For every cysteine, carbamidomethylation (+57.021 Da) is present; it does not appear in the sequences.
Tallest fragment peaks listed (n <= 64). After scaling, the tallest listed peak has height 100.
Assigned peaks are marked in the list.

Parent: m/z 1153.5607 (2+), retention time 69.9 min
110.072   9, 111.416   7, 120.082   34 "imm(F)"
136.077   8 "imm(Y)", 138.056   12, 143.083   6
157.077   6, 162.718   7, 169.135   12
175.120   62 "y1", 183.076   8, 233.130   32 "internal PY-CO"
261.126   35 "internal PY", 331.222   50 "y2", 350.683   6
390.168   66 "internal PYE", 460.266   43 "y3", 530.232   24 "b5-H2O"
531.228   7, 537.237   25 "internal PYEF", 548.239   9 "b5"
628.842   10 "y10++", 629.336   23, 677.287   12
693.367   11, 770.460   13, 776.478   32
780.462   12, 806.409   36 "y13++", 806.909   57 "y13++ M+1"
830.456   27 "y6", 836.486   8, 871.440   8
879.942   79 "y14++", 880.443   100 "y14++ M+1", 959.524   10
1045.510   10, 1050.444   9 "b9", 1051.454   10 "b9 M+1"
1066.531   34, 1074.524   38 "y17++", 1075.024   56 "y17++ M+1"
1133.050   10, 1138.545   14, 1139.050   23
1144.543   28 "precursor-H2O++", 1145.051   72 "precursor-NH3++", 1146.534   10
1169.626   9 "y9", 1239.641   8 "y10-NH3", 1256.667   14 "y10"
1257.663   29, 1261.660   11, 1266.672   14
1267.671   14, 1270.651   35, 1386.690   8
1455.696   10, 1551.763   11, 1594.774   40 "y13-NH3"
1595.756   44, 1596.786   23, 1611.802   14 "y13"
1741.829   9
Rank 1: SAPYEFPEESPIEQLEERR, probability 99%
Bonds covered: 9 of 18
Taxon: Homo sapiens

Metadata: Sample source (organism): Homo sapiens. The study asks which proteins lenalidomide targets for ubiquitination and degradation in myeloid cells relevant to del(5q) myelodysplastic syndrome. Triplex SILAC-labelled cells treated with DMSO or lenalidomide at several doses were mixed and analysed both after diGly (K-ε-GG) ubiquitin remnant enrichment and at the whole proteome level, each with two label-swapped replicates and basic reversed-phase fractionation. Conditions of this sample: extract: whole proteome; method: triplex SILAC (light/medium/heavy), basic reversed-phase fractionation, Q Exactive; silac mix: light DMSO, medium lenalidomide 1 uM, heavy lenalidomide 10 uM; fraction: 16. Protease used: trypsin. These are HCD spectra.